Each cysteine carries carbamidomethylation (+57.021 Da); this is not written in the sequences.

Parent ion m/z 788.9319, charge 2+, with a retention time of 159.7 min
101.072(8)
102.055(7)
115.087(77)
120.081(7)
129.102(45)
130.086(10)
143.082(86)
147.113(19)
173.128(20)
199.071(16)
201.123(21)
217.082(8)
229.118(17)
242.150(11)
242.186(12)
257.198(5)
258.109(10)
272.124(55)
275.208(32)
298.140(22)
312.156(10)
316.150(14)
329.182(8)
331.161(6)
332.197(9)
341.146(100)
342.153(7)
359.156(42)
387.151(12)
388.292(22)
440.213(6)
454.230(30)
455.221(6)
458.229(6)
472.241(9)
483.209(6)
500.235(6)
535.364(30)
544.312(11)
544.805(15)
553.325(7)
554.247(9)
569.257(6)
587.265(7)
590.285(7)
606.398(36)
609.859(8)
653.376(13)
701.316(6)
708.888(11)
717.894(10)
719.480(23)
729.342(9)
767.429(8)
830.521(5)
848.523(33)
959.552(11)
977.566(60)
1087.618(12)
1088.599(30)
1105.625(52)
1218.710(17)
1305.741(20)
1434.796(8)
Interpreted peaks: 147.113 y1 +K; 275.208 y2 +K; 388.292 y3 +L; 535.364 y4 +F; 606.398 y5 +A; 719.480 y6 +I; 848.523 y7 +E; 977.566 y8 +E; 1105.625 y9 +Q; 1218.710 y10 +L; 609.859 y10^2; 1305.741 y11 +S; 653.376 y11^2; 1434.796 y12 +E; 717.894 y12^2; 143.082 b1 +[+43.0058]-V; 272.124 b2 +E; 359.156 b3 +S; 472.241 b4 +L; 729.342 b6 +QE; 129.102 y1-18; 130.086 y1-17; 257.198 y2-18; 830.521 y7-18; 959.552 y8-18; 1087.618 y9-18; 1088.599 y9-17; 544.312 y9-18^2; 544.805 y9-17^2; 708.888 y12-18^2; 341.146 b3-18; 454.230 b4-18; 115.087 a1; 331.161 a3; 173.128 int(SL-28); 199.071 int(ES-18); 201.123 int(SL); 217.082 int(ES); 242.150 int(LQ); 242.186 int(LK); 258.109 int(QE); 329.182 int(SLQ); 332.197 int(IAF); 387.151 int(QEE); 500.235 int(LQEE); 101.072 Q immonium; 102.055 E immonium; 120.081 F immonium
Potential peptides: {"[+43.0058]-VESLQEEIAFLKK": "probable"}
Formula: C71H117N17O23
Monoisotopic mass: 1575.8508 Da
Error: -1.0 ppm
Bond coverage: 12 of 12
Protein: Vimentin (VIM, P08670)
Location: 224-236
Organism: Homo sapiens
Order taken from the database: none

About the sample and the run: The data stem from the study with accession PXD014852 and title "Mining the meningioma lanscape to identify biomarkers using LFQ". Sample organism: Homo sapiens. Sample details: material: brain tumor tissue; clinical group: meningioma. Digest: trypsin. The instrument was Q Exactive, and the fragmentation method was HCD.